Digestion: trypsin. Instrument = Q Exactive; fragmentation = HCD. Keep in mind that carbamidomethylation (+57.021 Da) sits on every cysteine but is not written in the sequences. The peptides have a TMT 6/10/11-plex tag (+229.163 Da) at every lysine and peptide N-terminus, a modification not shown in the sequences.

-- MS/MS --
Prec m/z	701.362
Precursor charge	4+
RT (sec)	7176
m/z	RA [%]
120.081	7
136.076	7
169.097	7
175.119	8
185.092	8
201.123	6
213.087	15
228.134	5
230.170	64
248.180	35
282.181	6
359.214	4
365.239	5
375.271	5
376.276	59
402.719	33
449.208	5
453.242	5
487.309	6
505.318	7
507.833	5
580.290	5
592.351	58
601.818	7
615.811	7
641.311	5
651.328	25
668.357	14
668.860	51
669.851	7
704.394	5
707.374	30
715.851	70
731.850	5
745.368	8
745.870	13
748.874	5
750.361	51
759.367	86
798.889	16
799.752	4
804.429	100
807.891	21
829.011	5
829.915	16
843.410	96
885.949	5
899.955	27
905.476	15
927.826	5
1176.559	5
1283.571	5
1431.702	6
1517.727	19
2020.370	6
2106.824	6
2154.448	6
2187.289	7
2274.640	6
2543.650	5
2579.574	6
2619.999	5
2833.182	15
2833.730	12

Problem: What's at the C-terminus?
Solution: Lysine (K).

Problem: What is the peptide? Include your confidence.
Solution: ELEREESGAAESPALVTPDSEK, high, 90%

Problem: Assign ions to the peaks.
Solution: 169.097 internal-PA; 185.092 internal-SP; 201.123 internal-VT; 213.087 internal-PD; 230.170 whole tag; 282.181 internal-PAL; 359.214 b1; 376.276 y1; 402.719 y5++; 453.242 y6++; 487.309 y2-H2O; 505.318 y2; 580.290 b8++; 592.351 y3; 615.811 b9++; 651.328 b10++; 707.374 y4; 715.851 b11++; 750.361 b12-H2O++; 759.367 b12++; 798.889 b13-H2O++; 804.429 y5; 807.891 b13++; 843.410 b14++; 885.949 y16-NH3++; 899.955 b15++; 905.476 y6; 1517.727 b12

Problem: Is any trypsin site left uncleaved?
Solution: Yes: after R4 (1 in all).

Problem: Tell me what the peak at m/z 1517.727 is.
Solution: The signal at m/z 1517.727 is annotated b12: the first 12 residues (ELEREESGAAES), charge 1+.

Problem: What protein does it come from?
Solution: Protein KTI12 homolog (KTI12, Q96EK9), residues 173 to 194.

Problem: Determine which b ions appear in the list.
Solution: b1, b8, b9, b10, b11, b12, b13, b14 and b15.